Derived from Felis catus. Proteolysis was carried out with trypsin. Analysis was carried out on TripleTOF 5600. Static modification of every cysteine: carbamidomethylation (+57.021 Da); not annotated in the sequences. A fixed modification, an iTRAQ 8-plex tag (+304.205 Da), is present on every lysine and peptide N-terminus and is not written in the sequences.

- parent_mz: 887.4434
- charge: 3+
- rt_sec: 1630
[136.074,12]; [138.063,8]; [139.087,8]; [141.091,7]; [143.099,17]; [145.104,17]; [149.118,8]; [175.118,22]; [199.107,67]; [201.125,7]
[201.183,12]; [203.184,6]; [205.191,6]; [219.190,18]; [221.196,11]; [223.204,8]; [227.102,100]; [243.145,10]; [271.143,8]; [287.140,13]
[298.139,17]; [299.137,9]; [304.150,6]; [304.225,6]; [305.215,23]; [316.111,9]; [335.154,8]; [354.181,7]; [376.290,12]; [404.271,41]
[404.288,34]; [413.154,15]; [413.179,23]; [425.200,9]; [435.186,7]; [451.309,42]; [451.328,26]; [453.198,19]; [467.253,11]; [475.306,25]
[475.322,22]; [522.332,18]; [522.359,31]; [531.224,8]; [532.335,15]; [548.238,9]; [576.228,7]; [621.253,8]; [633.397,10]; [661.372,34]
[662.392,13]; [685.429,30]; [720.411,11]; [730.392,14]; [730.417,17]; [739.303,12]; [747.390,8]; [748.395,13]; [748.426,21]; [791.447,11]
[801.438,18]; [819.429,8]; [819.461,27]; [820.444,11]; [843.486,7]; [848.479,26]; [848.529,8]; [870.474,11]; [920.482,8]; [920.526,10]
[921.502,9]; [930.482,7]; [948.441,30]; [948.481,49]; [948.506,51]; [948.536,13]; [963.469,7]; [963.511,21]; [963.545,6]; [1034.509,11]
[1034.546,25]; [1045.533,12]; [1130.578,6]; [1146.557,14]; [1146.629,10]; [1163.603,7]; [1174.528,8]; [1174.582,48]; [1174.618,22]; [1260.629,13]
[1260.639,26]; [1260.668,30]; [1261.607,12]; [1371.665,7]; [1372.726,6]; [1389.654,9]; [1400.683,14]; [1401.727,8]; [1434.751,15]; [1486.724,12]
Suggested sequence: VAGESAEPEPEPEADYYAK
Confidence: 99%
Other possibilities: none
Elemental formula: C104[13C]14H178N26[15N]2O41; Calculated monoisotopic mass: 2659.3115 Da; Precursor mass error: -1.2 ppm; Intensity explained: 39%; Cleavages seen: 16 of 18; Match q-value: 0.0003
Peak annotations:
948.51	b7
1174.58	b9
661.37	b4
404.29	b1
522.36	y2
685.43	y3
948.44	y14-NH3++
819.46	b6
1260.64	y8
848.48	y4
1034.55	y6
305.22	cleaved tag
475.32	b2
963.51	y5
748.43	b5
453.20	int. EPEP
801.44	b6-H2O
298.14	int. AEP
532.34	b3
730.39	b5-H2O
1146.56	y7-NH3
1400.68	b11
136.07	immonium Y
376.29	a1
1045.53	b8
1486.72	y10
316.11	int. EAD
576.23	int. PEADY
930.48	b7-H2O
1163.60	y7
1371.67	y9-H2O